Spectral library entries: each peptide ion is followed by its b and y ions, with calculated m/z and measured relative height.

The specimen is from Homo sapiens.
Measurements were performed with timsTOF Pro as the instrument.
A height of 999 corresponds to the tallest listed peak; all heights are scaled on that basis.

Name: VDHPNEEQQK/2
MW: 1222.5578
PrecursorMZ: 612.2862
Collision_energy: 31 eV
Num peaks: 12
352.16 999 b3
403.23 333 y3
532.27 689 y4
563.26 528 b5
661.32 253 y5
775.36 838 y6
821.34 241 b7
872.41 896 y7
949.40 333 b8
1009.47 539 y8
1077.46 471 b9
1124.50 632 y9

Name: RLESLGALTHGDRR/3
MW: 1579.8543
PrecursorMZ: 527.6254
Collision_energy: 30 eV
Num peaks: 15
331.22 590 y2
371.19 999 y6^2
399.24 847 b3
486.27 419 b4
503.27 371 y4
625.83 209 b12^2
640.33 619 y5
656.37 228 b6
703.88 361 b13^2
712.88 238 y13^2
727.41 552 b7
741.38 314 y6
840.49 105 b8
941.54 380 b9
1250.65 209 b12

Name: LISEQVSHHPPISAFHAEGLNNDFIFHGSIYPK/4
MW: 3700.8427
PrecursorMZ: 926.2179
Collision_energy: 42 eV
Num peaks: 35
227.18 322 b2
244.17 102 y2
401.22 449 y7^2
407.23 288 y3
443.25 533 b4
474.75 330 y8^2
531.29 220 y9^2
571.31 93 b5
604.83 542 y10^2
607.34 449 y5
613.32 195 b11^2
662.34 754 y11^2
664.37 406 y6
670.38 423 b6
748.90 508 b14^2
757.41 186 b7
801.43 229 y7
822.43 754 b15^2
861.44 999 y15^2
890.96 415 b16^2
894.47 178 b8
925.96 415 y16^2
926.48 390 b17^2
948.49 347 y8
991.00 347 b18^2
1030.01 830 y18^2
1031.53 110 b9
1061.58 186 y9
1076.05 762 b20^2
1133.07 237 b21^2
1182.57 203 y21^2
1239.12 254 y22^2
1247.61 288 b23^2
1321.14 686 b24^2
1336.17 212 y24^2

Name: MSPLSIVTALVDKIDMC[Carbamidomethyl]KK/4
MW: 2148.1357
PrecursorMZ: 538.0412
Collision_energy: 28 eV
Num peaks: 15
435.24 771 y3
461.75 457 y7^2
516.25 466 b5
519.26 438 y8^2
566.28 638 y4
568.79 428 y9^2
625.34 685 y10^2
629.33 533 b6
660.85 999 y11^2
678.38 342 b13^2
681.31 304 y5
711.38 847 y12^2
728.40 342 b7
794.39 504 y6
1037.51 114 y8

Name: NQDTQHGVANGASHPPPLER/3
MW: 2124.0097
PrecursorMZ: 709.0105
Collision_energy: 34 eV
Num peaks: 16
354.71 676 y6^2
530.78 411 y10^2
587.24 656 b5
587.80 480 y11^2
597.27 118 b12^2
611.35 343 y5
701.37 362 y14^2
708.40 999 y6
709.31 696 b14^2
724.30 225 b6
757.84 333 b15^2
769.89 235 y15^2
880.39 255 b8
941.96 588 y18^2
975.96 490 b19^2
1417.62 343 b14